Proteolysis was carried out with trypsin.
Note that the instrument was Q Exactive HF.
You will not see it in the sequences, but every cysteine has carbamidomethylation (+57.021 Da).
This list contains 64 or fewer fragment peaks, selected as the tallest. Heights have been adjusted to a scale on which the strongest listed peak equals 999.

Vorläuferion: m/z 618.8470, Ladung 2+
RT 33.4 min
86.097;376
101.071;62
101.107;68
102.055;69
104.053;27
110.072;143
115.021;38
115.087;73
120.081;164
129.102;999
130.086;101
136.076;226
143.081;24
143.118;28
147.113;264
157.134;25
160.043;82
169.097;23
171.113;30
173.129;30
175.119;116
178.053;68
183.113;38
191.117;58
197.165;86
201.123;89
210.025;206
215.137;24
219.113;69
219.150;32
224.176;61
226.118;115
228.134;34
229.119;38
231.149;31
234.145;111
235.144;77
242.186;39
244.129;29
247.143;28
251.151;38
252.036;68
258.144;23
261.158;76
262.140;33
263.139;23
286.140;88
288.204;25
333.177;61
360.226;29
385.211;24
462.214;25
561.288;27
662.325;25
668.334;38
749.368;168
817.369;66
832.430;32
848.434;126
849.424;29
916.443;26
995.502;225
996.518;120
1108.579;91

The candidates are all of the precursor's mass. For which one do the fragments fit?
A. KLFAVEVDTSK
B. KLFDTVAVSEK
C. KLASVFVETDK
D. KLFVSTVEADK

KLFVSTVEADK, candidate D. The number of matched b and y ions is 6 for A, 5 for B, 5 for C and 11 for D.

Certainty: 99%
Explained peaks:
129.102 y(1)-H2O
86.097 immonium L/I
147.113 y(1)
995.502 y(9)
749.368 y(7)
120.081 immonium F
848.434 y(8)
130.086 y(1)-NH3
1108.579 y(10)
102.055 immonium E
101.107 a(1)
224.176 b(2)-H2O
333.177 y(3)
242.186 b(2)
262.140 y(2)
244.129 y(2)-H2O
360.226 LFV internal
561.288 y(5)
662.325 y(6)
462.214 y(4)